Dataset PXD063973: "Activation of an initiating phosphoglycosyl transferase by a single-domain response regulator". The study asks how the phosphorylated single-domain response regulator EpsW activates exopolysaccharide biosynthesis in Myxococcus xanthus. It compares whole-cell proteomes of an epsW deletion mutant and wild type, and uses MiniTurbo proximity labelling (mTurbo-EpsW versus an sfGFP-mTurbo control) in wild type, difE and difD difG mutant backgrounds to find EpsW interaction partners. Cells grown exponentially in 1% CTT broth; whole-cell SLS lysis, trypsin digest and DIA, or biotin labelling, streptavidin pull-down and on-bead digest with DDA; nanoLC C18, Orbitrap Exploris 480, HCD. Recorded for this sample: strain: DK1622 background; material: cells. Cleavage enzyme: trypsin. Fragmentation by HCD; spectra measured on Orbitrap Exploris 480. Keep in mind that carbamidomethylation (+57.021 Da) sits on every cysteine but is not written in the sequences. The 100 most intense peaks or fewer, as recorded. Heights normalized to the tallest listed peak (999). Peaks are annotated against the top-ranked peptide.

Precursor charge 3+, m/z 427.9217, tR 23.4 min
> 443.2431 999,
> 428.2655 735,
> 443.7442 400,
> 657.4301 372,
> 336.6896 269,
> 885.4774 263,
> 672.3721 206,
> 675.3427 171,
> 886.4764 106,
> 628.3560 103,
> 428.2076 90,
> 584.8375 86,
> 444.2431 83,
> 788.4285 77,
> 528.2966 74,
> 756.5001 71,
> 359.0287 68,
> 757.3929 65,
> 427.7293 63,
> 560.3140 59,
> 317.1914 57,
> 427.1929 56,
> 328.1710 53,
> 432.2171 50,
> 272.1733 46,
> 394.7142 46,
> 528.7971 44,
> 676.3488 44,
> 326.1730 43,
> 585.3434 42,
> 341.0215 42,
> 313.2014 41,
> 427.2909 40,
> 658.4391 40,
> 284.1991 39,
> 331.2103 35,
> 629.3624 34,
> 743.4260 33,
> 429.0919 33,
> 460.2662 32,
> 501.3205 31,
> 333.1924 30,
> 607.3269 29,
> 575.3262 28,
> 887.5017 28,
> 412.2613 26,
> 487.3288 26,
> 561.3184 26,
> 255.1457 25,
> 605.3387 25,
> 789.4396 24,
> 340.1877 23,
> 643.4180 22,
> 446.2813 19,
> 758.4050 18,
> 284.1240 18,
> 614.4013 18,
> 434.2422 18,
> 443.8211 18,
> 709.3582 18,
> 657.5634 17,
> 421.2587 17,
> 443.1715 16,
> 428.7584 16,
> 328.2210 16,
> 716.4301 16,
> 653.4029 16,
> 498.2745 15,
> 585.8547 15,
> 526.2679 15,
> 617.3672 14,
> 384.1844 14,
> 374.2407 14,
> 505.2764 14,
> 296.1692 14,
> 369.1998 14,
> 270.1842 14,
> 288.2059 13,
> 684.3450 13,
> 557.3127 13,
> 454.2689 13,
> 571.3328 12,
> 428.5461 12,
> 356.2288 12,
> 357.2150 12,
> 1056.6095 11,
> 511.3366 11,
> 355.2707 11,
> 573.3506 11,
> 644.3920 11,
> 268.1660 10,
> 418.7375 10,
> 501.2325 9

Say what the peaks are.
317.1914 y3
432.2171 y4
560.3140 y5
675.3427 y6
788.4285 y7
394.7142 y7++
885.4774 y8
443.2431 y8++
528.2966 y10++
584.8375 y11++
284.1991 b3
434.2422 y8-H2O++
268.1660 int. GIP
326.1730 int. PLD
357.2150 int. LDK
454.2689 int. PLDK
443.7442 y8++ iso1
444.2431 y8++ iso2
528.7971 y10++ iso1
561.3184 y5 iso1
585.3434 y11++ iso1
676.3488 y6 iso1
886.4764 y8 iso1

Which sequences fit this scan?
ILGIPLDKDAAR
Probability: 99%
Apparently also in the isolation window: DPALVWR (2+, m/z 428.74): b3 284.1240, y3 460.2662, y4 573.3506, y5 644.3920